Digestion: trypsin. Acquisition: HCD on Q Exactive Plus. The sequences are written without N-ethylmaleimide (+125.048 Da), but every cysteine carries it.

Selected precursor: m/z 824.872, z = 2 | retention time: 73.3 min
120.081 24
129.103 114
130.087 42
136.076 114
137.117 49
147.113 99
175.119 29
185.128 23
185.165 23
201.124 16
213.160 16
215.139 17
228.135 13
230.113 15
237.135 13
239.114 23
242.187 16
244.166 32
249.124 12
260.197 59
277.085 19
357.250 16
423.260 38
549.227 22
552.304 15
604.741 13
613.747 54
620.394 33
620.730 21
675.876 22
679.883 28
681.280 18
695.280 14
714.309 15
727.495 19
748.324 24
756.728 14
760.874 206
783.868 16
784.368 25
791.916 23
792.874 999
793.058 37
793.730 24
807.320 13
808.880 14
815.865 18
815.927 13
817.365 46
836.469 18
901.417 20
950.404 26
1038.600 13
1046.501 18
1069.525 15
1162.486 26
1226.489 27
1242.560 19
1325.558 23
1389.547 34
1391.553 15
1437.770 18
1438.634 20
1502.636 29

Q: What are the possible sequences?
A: SM(ox)LREDAMM(ox)EYLK
Probability: 0.90
Could also be: SM(ox)LREDAM(ox)MEYLK, probability 0.05

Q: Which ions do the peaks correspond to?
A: 792.874 p-64^2+ | 129.103 y1-18 | 136.076 Y immonium | 147.113 y1 | 260.197 y2 | 613.747 b10^2+ | 130.087 y1-17 | 423.260 y3 | 1389.547 b11 | 1502.636 b12 | 1226.489 b10 | 950.404 b8 | 1162.486 b10-64 | 748.324 b6 | 1325.558 b11-64 | 549.227 b9^2+ | 1438.634 b12-64 | 901.417 y7 | 815.865 p-18^2+ | 242.187 y2-18 | 552.304 y4 | 695.280 b11^2+ | 604.741 b10-18^2+

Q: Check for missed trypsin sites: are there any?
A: It contains 1, located after R4.

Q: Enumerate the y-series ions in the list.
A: y1, y2, y3, y4 and y7.

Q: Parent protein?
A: Moesin/ezrin/radixin homolog 1 (Moe, P46150), residues 182 to 194 (other genes whose proteins hold it: 1).

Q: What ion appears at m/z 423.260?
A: For m/z 423.260, the assignment is y3: the last 3 residues (YLK), charge 1+.